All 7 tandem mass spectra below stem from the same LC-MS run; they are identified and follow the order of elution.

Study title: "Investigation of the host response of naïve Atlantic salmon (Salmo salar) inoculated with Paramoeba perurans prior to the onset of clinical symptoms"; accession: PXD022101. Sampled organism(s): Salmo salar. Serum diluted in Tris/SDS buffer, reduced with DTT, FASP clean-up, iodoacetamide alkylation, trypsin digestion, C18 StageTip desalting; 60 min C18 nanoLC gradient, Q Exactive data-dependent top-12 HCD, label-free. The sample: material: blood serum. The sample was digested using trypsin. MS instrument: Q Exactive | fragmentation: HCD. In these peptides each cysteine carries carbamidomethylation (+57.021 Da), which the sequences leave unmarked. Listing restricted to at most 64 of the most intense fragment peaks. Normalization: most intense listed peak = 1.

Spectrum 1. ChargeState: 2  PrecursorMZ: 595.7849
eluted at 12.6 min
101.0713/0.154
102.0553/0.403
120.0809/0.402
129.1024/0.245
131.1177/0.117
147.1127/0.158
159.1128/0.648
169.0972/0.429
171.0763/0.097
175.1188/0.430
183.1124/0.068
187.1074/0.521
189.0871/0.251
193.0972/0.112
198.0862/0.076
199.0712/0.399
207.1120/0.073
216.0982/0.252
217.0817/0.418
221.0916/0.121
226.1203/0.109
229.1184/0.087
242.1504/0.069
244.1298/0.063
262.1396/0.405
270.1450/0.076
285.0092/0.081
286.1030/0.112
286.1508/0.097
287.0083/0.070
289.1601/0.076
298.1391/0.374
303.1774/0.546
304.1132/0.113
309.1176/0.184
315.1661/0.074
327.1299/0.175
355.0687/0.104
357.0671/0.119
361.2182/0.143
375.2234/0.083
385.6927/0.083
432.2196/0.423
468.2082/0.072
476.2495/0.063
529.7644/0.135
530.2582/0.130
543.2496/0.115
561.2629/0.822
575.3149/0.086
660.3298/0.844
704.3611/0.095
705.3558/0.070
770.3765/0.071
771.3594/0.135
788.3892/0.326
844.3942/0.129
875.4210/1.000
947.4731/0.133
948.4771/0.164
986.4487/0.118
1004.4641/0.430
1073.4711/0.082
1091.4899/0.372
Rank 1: VSESQVEEQR
Confidence: confident
Matched peaks: y7 (875.4210), y5 (660.3298), y4 (561.2629), a2 (159.1128), y2 (303.1774), b2 (187.1074), y1 (175.1188), y8 (1004.4641), b2-H2O (169.0972), y3 (432.2196), internal SE (217.0817), Imm-E (102.0553), internal SE-H2O (199.0712), b3-H2O (298.1391), y9 (1091.4899), y6 (788.3892), internal SQ (216.0982), internal SE-CO (189.0871), Imm-Q (101.0713), y6-NH3 (771.3594), y8-H2O (986.4487), y4-H2O (543.2496), internal SES (304.1132), internal SES-H2O (286.1030), y2-NH3 (286.1508), internal VE (229.1184), y6-H2O 2+ (385.6927), internal SQ-H2O (198.0862), internal SQV (315.1661), y6-H2O (770.3765)
Apparently also in the isolation window: IQDKEVDVSR (2+), giving b2 (242.1504), y3 (361.2182), y4 (476.2495), y5 (575.3149), y6 (704.3611), y8 (947.4731)

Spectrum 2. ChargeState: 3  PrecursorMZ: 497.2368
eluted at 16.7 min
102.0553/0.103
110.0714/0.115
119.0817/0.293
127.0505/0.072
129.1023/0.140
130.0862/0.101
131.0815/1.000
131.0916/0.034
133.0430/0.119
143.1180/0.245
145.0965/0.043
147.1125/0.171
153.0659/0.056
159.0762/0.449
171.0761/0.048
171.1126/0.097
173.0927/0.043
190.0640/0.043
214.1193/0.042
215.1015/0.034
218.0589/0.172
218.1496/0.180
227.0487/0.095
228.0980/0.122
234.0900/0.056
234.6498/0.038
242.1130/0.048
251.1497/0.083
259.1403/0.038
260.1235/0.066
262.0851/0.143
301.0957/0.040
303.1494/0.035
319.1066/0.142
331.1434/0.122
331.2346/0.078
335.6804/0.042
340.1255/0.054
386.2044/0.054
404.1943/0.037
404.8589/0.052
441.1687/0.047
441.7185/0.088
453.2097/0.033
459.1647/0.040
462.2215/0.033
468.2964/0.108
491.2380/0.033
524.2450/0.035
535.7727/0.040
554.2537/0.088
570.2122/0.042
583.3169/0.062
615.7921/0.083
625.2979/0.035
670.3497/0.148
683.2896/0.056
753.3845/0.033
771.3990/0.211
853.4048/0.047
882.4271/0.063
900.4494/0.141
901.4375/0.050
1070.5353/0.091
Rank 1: SATCGLETSDHIAK
Confidence: confident
Matched peaks: a2 (131.0815), b2 (159.0762), internal GL-CO (143.1180), y7 (771.3990), y2 (218.1496), internal CG (218.0589), y1 (147.1125), y6 (670.3497), internal TC (262.0851), internal TCG (319.1066), y8 (900.4494), y1-H2O (129.1023), internal CGL (331.1434), Imm-C(cam) (133.0430), Imm-H (110.0714), y4 (468.2964), Imm-E (102.0553), y1-NH3 (130.0862), internal GL (171.1126), y10 (1070.5353), y8-H2O 2+ (441.7185), internal HI (251.1497), y11 2+ (615.7921), y3 (331.2346), b3 (260.1235), y8-H2O (882.4271), y5 (583.3169), internal TC-CO (234.0900), y7 2+ (386.2044), internal SDH (340.1255), b3-H2O (242.1130), internal TSDH (441.1687), internal CG-CO (190.0640), internal AT (173.0927), internal AT-CO (145.0965), y6 2+ (335.6804), y10 2+ (535.7727), internal TCG-H2O (301.0957), b5-H2O (459.1647), y4 2+ (234.6498), y7-H2O (753.3845), parent-H2O 3+ (491.2380), internal SDHI (453.2097)

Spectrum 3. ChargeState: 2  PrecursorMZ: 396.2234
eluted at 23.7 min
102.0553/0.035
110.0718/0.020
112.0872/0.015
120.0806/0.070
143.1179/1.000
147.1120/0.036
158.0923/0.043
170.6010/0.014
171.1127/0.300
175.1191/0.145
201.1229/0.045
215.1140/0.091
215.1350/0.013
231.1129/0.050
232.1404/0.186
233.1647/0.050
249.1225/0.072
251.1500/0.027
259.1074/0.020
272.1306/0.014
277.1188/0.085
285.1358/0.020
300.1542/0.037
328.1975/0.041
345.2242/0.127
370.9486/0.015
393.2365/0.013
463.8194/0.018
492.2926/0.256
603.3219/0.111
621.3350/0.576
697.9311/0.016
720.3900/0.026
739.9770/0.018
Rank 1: AVEFIGR
Confidence: confident
Matched peaks: a2 (143.1179), y5 (621.3350), b2 (171.1127), y4 (492.2926), y2 (232.1404), y1 (175.1191), y3 (345.2242), y5-H2O (603.3219), y2-NH3 (215.1140), internal EF (277.1188), internal EF-CO (249.1225), Imm-F (120.0806), y1-NH3 (158.0923), y3-NH3 (328.1975), b3 (300.1542), Imm-E (102.0553), internal EF-H2O (259.1074), Imm-R-NH3 (112.0872)

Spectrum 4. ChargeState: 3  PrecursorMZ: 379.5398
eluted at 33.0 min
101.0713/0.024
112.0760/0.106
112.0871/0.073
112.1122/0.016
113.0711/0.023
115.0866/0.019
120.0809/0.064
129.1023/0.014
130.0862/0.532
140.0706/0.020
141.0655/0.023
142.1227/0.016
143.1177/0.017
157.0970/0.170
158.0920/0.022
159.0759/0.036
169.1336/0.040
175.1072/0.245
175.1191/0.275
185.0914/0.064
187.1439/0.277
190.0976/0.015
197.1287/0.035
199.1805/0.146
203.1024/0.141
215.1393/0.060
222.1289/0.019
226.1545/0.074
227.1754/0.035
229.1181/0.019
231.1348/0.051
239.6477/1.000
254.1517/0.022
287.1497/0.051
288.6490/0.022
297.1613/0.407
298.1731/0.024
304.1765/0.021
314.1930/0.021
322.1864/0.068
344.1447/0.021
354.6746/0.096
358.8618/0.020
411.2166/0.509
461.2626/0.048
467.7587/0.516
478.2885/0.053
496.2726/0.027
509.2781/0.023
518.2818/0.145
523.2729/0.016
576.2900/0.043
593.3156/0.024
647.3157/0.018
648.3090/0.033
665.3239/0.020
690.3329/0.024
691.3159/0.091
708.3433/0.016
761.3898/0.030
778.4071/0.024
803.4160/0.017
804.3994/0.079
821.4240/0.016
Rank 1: TTILDDFRR
Confidence: confident
Matched peaks: y3 2+ (239.6477), y7 2+ (467.7587), y6 2+ (411.2166), y4 2+ (297.1613), internal TI-CO (187.1439), y1 (175.1191), a2 (175.1072), internal IL-CO (199.1805), y8 2+ (518.2818), b2 (203.1024), y5 2+ (354.6746), y5-NH3 (691.3159), y6-NH3 (804.3994), Imm-R-NH3 (112.0871), Imm-F (120.0809), b2-H2O (185.0914), internal TI (215.1393), y3 (478.2885), y3-NH3 2+ (231.1348), y3-NH3 (461.2626), y4-NH3 (576.2900), internal TI-H2O (197.1287), internal IL (227.1754), b3-H2O (298.1731), y5-H2O (690.3329), y4 (593.3156), y8-H2O 2+ (509.2781), y1-NH3 (158.0920), y4-NH3 2+ (288.6490), internal FR (304.1765), internal LDD (344.1447), y2-NH3 (314.1930), internal LD (229.1181), y6-H2O (803.4160), y6 (821.4240), y5 (708.3433)

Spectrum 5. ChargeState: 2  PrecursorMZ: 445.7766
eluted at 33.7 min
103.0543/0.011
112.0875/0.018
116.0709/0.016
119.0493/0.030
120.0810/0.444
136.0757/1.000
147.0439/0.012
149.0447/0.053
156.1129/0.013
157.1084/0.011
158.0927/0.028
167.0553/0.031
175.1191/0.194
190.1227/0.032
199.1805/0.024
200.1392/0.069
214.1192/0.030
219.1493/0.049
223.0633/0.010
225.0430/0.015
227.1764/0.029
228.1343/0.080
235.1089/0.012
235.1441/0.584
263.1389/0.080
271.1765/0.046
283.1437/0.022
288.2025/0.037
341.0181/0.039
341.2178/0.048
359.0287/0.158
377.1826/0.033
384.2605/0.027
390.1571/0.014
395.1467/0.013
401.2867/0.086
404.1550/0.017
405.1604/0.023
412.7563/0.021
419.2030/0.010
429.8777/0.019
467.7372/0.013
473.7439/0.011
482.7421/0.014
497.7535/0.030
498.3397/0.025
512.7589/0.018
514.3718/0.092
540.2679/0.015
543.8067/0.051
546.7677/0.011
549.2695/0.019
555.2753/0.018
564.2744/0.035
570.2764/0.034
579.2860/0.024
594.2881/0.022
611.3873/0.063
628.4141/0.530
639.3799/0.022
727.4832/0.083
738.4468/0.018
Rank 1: YVNILLR
Confidence: confident
Matched peaks: Imm-Y (136.0757), a2 (235.1441), y5 (628.4141), y1 (175.1191), y4 (514.3718), y3 (401.2867), y6 (727.4832), internal NI (228.1343), b2 (263.1389), internal NI-CO (200.1392), y5-NH3 (611.3873), internal NIL (341.2178), y2-NH3 (271.1765), y2 (288.2025), b3 (377.1826), internal VN (214.1192), internal IL (227.1764), y1-NH3 (158.0927), y3-NH3 (384.2605), internal IL-CO (199.1805), Imm-R-NH3 (112.0875), y1-H2O (157.1084)

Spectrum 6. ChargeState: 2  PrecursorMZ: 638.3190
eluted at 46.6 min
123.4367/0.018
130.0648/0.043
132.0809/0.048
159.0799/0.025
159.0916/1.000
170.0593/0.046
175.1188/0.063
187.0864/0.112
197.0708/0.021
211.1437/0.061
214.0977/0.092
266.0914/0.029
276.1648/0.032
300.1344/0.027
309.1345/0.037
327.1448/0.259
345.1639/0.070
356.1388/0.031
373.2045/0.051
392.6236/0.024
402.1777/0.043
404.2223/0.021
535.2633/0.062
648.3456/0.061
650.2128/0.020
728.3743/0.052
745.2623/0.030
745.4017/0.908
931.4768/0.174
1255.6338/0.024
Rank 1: GTWWPLMQTR
Confidence: confident
Matched peaks: Imm-W (159.0916), y6 (745.4017), b3-H2O (327.1448), y7 (931.4768), y1 (175.1188), y4 (535.2633), internal PL (211.1437), y5 (648.3456), y6-NH3 (728.3743), y6 2+ (373.2045), y2 (276.1648), y3 (404.2223)

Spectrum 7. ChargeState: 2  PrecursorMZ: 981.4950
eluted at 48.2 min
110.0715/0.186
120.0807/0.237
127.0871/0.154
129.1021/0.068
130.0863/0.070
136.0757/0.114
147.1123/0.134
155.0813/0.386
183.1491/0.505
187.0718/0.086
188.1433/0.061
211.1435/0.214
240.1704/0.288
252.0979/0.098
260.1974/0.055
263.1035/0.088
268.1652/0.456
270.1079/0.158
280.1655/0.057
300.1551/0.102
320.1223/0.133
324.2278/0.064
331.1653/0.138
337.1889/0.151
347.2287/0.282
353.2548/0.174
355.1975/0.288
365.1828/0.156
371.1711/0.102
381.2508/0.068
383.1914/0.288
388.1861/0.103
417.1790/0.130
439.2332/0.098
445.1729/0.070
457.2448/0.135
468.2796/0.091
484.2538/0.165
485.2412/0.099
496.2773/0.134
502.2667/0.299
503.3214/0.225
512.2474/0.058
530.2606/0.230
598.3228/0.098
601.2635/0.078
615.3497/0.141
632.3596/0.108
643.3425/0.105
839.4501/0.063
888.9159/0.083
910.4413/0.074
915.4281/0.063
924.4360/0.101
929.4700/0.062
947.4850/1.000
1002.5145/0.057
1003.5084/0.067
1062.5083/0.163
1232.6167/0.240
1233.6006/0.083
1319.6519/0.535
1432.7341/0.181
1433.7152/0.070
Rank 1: FDGPIISGLDPSMEGVSLK
Confidence: confident
Matched peaks: y9 (947.4850), y13 (1319.6519), internal GPI (268.1652), a5 (502.2667), internal DGPI (383.1914), y3 (347.2287), y12 (1232.6167), Imm-F (120.0807), b5 (530.2606), y5 (503.3214), y14 (1432.7341), y10 (1062.5083), internal DGP (270.1079), a6 (615.3497), y1 (147.1123), b3 (320.1223), b4 (417.1790), y6 (632.3596), b6 (643.3425), internal PIISG (468.2796), b2 (263.1035), internal PSMEGV (601.2635), y1-NH3 (130.0863), internal PSME (445.1729), internal GPII (381.2508), y1-H2O (129.1021), internal PII (324.2278), y9-H2O (929.4700), b5-H2O (512.2474), y2 (260.1974)